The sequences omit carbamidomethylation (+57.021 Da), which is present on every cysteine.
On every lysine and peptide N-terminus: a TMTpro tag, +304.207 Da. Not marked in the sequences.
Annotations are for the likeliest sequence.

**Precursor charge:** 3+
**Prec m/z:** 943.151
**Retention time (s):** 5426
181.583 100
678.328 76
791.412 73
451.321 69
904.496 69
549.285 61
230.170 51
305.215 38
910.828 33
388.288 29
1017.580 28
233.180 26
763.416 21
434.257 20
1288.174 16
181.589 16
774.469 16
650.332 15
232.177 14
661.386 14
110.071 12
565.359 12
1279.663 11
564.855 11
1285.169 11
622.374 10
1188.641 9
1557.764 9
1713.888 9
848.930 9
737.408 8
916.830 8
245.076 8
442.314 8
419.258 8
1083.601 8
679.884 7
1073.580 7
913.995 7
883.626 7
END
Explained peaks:
ion	m/z
y(1) +K	451.321
y(2) +K	883.626
y(2)^2	442.314
y(4)^2 +NM	564.855
y(5)^2 +D	622.374
y(6)^2 +D	679.884
b(1) +E	434.257
b(2) +D	549.285
b(3) +E	678.328
b(4) +I	791.412
b(5) +L	904.496
b(6) +L	1017.580
b(8) +GN	1188.641
a(3)	650.332
a(4)	763.416
internal DE	245.076
whole tag	305.215
y(4)^2+i	565.359
Top hit: EDEILLGNS[Phospho]NDDNMKK
Confidence in the match: very high, 99%
Chemical formula: C98[13C]21H199N24[15N]6O43PS
Matched intensity: 56%
Bond coverage: 12 of 15
Source protein: Uncharacterized protein (PF3D7_0706500, C0H4L6)
Protein positions: 133-148
Precursor neutral mass: 2826.431 Da
Residues the ladder does not order: G7-N8, S9-N10, N13-M14

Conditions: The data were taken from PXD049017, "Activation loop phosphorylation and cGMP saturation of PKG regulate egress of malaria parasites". In terms of species, the sample is from Plasmodium falciparum 3D7. Conditions of this sample: strain: 3D7; material: schizonts; treatment: compound 2 for 2 h then washout for 15 min; extract: phosphopeptides (SMOAC TiO2 and Fe-NTA), high pH reversed-phase fraction; tmt mix: PKG-GFP control, pkg T695A and pkg T695E lines (rapamycin treated), 3 biological x 2 technical replicates; fraction: 4. Enzyme used for proteolysis: trypsin. Note that the data were acquired on Orbitrap Eclipse with HCD fragmentation.